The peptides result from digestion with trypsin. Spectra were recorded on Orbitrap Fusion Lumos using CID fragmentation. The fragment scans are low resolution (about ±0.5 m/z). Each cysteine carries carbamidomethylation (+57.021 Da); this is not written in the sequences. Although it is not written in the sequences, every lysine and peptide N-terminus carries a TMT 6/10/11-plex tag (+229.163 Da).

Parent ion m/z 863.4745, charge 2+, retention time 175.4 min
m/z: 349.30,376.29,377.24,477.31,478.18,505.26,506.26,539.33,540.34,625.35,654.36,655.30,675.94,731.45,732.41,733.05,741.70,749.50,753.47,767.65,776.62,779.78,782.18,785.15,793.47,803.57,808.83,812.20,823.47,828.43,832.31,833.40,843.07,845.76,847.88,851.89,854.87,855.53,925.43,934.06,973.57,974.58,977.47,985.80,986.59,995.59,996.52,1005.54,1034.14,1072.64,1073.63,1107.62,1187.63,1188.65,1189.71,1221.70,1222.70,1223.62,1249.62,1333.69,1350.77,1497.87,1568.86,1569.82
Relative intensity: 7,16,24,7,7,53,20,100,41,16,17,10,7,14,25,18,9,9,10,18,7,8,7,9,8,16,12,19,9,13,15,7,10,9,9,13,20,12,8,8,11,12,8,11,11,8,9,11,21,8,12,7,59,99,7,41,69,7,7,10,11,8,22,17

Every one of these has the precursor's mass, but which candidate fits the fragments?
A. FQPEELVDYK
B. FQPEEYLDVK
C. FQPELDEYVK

FQPEELVDYK, candidate A.

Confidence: 99%
Peak labels: 376.29 [y1] | 539.33 [y2] | 654.36 [y3] | 753.47 [y4] | 995.59 [y6] | 1221.70 [y8] | 377.24 [b1] | 505.26 [b2] | 731.45 [b4] | 973.57 [b6] | 1072.64 [b7] | 1187.63 [b8] | 1350.77 [b9] | 1107.62 [y7-NH3] | 1333.69 [b9-NH3] | 349.30 [a1] | 477.31 [a2] | 506.26 [b2 13C] | 540.34 [y2 13C]